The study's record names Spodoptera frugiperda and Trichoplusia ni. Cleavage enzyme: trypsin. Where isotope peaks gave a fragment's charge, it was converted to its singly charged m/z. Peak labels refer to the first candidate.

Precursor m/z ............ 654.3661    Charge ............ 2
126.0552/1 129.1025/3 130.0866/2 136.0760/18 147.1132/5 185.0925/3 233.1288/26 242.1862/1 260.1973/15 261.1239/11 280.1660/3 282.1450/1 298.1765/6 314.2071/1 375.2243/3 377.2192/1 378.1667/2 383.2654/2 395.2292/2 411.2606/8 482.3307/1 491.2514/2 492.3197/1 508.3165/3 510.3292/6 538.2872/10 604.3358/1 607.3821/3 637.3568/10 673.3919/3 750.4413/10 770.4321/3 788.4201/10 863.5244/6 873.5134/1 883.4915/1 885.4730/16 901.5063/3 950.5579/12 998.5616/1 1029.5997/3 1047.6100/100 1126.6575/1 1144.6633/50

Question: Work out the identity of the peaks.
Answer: y1 = 147.11 | y2 = 260.20 | y3 = 375.22 | y4 = 538.29 | y5 = 637.36 | y6 = 750.44 | y7 = 863.52 | y8 = 950.56 | y9 = 1047.61 | y10 = 1144.66 | b2 = 261.12 | y1-H2O = 129.10 | y1-NH3 = 130.09 | y2-H2O = 242.19 | y9-H2O = 1029.60 | y10-H2O = 1126.66 | a2 = 233.13 | int. PS = 185.09 | int. PSI-H2O = 280.17 | int. PPS = 282.15 | int. PSI = 298.18 | int. SII = 314.21 | int. VYD = 378.17 | int. PPSI = 395.23 | int. PSII = 411.26 | int. IVYD = 491.25 | int. PPSII = 508.32 | int. PSIIV = 510.33 | int. PPSIIV = 607.38 | int. PSIIVY = 673.39 | immonium Y = 136.08

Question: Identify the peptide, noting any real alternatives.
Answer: YPPSIIVYDLK, 0.99